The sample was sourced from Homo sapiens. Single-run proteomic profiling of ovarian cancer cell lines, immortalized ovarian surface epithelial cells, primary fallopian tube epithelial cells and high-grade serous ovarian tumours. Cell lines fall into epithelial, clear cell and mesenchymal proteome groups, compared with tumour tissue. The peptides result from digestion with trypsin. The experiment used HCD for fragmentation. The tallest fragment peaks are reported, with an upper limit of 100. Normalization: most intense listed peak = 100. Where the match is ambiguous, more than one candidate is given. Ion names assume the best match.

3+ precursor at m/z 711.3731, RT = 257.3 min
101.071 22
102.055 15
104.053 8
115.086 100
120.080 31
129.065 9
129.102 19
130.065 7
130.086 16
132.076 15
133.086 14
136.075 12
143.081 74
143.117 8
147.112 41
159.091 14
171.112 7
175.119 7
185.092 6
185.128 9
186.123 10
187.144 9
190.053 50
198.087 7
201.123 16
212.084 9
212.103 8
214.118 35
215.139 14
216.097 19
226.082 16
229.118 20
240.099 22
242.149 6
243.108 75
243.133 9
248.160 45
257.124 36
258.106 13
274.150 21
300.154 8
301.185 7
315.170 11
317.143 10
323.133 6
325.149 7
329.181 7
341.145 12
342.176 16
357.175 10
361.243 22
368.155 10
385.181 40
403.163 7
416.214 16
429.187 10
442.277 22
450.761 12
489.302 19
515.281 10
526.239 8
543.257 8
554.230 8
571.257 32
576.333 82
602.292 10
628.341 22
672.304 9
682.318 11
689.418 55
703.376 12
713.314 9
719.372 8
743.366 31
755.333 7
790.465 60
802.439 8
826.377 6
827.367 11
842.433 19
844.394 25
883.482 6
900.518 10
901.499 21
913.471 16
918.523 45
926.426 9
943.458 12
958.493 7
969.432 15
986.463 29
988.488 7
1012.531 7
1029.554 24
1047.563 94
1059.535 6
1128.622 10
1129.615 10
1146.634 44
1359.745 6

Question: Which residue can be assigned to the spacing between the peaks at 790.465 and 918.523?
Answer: The residue mass of glutamine (Q) is 128.059, which matches the gap of 128.058.

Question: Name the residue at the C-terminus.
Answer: That is lysine (K).

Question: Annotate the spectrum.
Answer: {"a1": 115.09, "y9": 1047.56, "y5": 576.33, "NQ internal": 243.11, "b1": 143.08, "y7": 790.47, "y6": 689.42, "y8": 918.52, "y2": 248.16, "y10": 1146.63, "y1": 147.11, "b3": 385.18, "b2": 257.12, "NV internal": 214.12, "b4": 571.26, "b8": 986.46, "y9-H2O": 1029.55, "b2-NH3": 240.10, "y3": 361.24, "Imm-Q": 101.07, "y8-NH3": 901.50, "VE internal": 229.12, "y1-H2O": 129.10, "TN internal": 216.10, "y4": 489.30, "y1-NH3": 130.09, "TTNV internal": 416.21, "LS internal": 201.12, "Imm-E": 102.06, "b8-NH3": 969.43, "Imm-W": 159.09, "TL internal": 215.14, "EQ internal": 258.11, "y8-H2O++": 450.76, "TTN internal": 317.14, "b3-NH3": 368.16, "NV-CO internal": 186.12, "VEQ internal": 357.18, "NQW internal": 429.19, "y9-H2O++": 515.28, "y10-NH3": 1129.62, "y8-H2O": 900.52, "y10-H2O": 1128.62, "b5": 672.30, "TL-CO internal": 187.14, "b4-NH3": 554.23, "TN-H2O internal": 198.09, "LSQ internal": 329.18, "y12": 1359.75, "QL internal": 242.15}

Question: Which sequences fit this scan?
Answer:
  [Carbamyl]-VNQWTTNVVEQTLSQLTK	very strong, 99%

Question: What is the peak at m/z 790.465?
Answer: m/z 790.465 is labelled y7, which refers to the last 7 residues (TLSQLTK), charge 1+.